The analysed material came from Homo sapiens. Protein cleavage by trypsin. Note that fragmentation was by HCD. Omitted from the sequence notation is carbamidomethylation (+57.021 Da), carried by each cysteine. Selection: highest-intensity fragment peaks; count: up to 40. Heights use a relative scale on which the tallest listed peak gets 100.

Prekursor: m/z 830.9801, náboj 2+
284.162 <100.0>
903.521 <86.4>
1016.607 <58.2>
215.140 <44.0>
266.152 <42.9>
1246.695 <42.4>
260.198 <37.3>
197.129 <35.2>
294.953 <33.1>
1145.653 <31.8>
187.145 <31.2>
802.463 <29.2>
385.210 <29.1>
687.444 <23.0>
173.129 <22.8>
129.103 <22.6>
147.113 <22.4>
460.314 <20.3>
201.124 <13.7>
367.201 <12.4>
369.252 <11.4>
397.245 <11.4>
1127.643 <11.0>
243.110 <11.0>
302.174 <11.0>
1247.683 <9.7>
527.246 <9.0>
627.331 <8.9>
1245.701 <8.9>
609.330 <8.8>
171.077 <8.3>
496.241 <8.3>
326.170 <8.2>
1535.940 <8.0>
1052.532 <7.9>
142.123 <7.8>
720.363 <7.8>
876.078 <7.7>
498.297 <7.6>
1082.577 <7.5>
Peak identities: {"147.113": "y1 +K", "260.198": "y2 +L", "460.314": "y4 +TV", "687.444": "y6 +NL", "802.463": "y7 +D", "903.521": "y8 +T", "1016.607": "y9 +L", "1145.653": "y10 +Q[Deamidated]", "1246.695": "y11 +T", "215.140": "b2 +IT", "302.174": "b3 +S", "129.103": "y1-H2O", "1127.643": "y10-H2O", "197.129": "b2-H2O", "284.162": "b3-H2O", "397.245": "b4-H2O", "498.297": "b5-H2O", "627.331": "b6-H2O", "187.145": "a2", "173.129": "internal-SL-CO", "201.124": "internal-SL"}
Interpretation: ITSLTQ[Deamidated]LTDNLTVLK
Confidence: 90%
Modified residues: deamidation on Q6
Elemental formula: C73H129N17O26
Explained intensity: 73%
Protein's organism: Homo sapiens
Neutral mass: 1659.946 Da
Order taken from the database: I1-T2, N10-L11, T12-V13